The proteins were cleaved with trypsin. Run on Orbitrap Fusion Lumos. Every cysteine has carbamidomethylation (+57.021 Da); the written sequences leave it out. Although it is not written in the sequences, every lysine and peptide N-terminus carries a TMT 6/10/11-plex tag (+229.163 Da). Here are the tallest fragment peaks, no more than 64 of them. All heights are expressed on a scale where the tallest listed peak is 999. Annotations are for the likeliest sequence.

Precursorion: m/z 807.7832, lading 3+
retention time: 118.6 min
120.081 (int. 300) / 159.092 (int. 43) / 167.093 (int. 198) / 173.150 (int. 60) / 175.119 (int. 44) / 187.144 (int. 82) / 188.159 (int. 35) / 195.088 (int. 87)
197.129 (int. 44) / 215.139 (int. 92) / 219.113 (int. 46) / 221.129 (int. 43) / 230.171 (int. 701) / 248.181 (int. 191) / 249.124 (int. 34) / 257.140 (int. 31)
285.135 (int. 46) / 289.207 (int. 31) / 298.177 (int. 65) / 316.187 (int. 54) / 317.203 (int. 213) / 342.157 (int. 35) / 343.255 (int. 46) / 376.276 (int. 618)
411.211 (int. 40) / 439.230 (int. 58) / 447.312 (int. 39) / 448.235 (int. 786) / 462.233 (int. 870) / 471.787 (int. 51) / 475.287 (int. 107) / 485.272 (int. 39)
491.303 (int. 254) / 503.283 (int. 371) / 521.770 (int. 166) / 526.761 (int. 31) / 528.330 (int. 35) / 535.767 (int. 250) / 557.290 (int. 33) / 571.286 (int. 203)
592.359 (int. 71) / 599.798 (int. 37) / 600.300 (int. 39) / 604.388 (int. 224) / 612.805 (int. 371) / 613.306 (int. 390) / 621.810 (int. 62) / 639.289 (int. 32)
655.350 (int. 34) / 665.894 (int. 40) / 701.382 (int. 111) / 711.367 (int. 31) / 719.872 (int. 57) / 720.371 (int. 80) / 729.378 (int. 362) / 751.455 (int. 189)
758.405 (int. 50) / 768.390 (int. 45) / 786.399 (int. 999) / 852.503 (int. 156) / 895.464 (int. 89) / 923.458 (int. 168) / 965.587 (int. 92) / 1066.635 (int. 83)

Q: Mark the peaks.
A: F immonium 120.08 | W immonium 159.09 | internal GH-CO 167.09 | internal TI-CO 187.14 | internal GH 195.09 | internal TI-H2O 197.13 | internal TI 215.14 | internal FA 219.11 | internal TF-CO 221.13 | cleaved tag 230.17 | internal TF 249.12 | internal HF-CO 257.14 | internal HF 285.14 | a1 289.21 | internal TIT-H2O 298.18 | internal TIT 316.19 | b1 317.20 | internal GHF 342.16 | y1 376.28 | b6++ 462.23 | a2 475.29 | b2-H2O 485.27 | y2 491.30 | b2 503.28 | b7-H2O++ 526.76 | b7++ 535.77 | b8++ 571.29 | y3 604.39 | b9-H2O++ 612.81 | b9-H2O++ iso1 613.31 | b9++ 621.81 | internal PEGHFA 639.29 | a4 701.38 | b4-H2O 711.37 | b11-H2O++ 719.87 | b11-H2O++ iso1 720.37 | b4 729.38 | y4 751.46 | a5 758.41 | b5-H2O 768.39 | b5 786.40 | y5 852.50 | a6 895.46 | b6 923.46 | y6 965.59 | y7 1066.64

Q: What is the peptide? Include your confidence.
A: SWPEGHFATITLTFIDK
Match probability: 99%
Next best: none close

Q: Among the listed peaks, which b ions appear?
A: b1, b2, b4, b5, b6, b7, b8 and b9.

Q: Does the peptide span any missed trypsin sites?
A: Zero missed sites.

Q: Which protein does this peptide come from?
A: Activator of 90 kDa heat shock protein ATPase homolog 1 (Ahsa1, Q8BK64), residues 278 to 294.